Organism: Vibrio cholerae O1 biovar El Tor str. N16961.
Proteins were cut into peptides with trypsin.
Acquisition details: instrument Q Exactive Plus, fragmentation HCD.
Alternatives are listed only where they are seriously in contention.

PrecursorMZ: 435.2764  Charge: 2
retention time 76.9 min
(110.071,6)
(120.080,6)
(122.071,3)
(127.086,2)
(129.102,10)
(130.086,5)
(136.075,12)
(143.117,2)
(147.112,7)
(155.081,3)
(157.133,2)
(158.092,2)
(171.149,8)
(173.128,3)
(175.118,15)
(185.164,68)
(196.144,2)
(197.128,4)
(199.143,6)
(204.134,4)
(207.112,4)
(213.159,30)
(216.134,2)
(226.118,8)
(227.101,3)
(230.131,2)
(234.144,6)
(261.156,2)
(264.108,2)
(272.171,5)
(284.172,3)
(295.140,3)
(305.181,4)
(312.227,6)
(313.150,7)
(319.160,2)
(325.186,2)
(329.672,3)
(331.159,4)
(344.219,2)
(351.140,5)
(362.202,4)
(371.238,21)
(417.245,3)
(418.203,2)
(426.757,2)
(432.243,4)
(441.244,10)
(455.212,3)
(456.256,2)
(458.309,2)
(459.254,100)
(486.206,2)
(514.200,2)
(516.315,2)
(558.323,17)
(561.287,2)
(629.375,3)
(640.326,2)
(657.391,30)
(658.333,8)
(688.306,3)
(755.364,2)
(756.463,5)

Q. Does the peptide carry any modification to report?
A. No.

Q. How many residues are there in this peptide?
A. Number of residues: 9.

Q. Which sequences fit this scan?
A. LVVVPGASK (99%)

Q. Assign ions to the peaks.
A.
147.112 y1
234.144 y2
305.181 y3
362.202 y4
459.254 y5
230.131 y5++
558.323 y6
657.391 y7
756.463 y8
213.159 b2
312.227 b3
129.102 y1-H2O
130.086 y1-NH3
216.134 y2-H2O
441.244 y5-H2O
185.164 a2
426.757 precursor-NH3++
127.086 PG-CO internal
155.081 PG internal
171.149 VV-CO internal
197.128 VP internal
199.143 VV internal
226.118 PGA internal
313.150 PGAS internal
325.186 VPGA internal

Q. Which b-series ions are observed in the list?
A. b2 and b3.

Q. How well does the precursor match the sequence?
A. Referenced to the computed m/z of 435.2764, the error is +0.1 ppm.

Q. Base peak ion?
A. Peak at m/z 459.254, assigned y5: the last 5 residues (PGASK), charge 1+.

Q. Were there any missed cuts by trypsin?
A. No, none.